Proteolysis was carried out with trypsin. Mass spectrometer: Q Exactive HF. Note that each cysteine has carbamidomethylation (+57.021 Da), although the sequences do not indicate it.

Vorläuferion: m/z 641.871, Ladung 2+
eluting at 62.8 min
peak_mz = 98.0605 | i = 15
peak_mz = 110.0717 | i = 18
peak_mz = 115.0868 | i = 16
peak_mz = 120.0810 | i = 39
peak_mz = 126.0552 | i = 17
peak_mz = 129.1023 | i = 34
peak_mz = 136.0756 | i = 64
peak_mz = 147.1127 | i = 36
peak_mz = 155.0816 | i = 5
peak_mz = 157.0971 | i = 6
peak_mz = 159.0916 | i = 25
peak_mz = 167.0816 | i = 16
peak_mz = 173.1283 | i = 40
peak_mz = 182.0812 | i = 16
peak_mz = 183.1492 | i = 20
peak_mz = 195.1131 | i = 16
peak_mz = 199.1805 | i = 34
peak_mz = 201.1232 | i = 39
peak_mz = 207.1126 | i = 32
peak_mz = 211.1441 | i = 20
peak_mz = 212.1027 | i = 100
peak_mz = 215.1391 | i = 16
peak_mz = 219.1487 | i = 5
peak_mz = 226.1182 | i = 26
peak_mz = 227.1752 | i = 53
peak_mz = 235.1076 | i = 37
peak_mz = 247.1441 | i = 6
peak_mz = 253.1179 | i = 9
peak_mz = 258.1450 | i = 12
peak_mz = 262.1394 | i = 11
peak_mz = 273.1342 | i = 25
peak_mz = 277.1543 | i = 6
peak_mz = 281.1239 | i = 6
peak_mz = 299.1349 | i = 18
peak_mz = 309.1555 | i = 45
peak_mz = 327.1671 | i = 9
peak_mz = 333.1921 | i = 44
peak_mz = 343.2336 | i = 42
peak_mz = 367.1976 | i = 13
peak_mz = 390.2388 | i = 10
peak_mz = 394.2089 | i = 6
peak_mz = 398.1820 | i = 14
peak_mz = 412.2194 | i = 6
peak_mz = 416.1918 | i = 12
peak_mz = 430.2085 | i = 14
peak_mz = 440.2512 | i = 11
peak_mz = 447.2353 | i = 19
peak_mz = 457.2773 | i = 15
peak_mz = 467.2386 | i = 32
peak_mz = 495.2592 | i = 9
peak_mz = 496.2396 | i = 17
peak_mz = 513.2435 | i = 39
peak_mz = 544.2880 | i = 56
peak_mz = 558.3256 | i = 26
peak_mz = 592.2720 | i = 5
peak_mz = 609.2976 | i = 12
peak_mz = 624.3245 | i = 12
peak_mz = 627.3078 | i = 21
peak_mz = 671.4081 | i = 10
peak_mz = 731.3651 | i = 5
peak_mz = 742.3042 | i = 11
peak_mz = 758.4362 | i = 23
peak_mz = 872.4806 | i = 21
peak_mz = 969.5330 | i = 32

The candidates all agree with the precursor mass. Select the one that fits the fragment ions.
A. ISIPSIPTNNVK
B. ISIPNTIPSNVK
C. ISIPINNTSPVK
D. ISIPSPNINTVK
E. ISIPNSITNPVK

Option: E; peptide: ISIPNSITNPVK. Match counts for b and y ions: 4 for A, 5 for B, 5 for C, 4 for D and 9 for E.

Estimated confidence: 0.99
Marked peaks: y3 343.2336, a2 173.1283, b2 201.1232, y1 147.1127, y1-H2O 129.1023, y9 969.5330, y5 558.3256, y7 758.4362, int(PNSITN) 627.3078, y8 872.4806, int(PNS) 299.1349, y4 457.2773, y4-NH3 440.2512, y6 671.4081, int(PNS-H2O) 281.1239, int(SIPN) 412.2194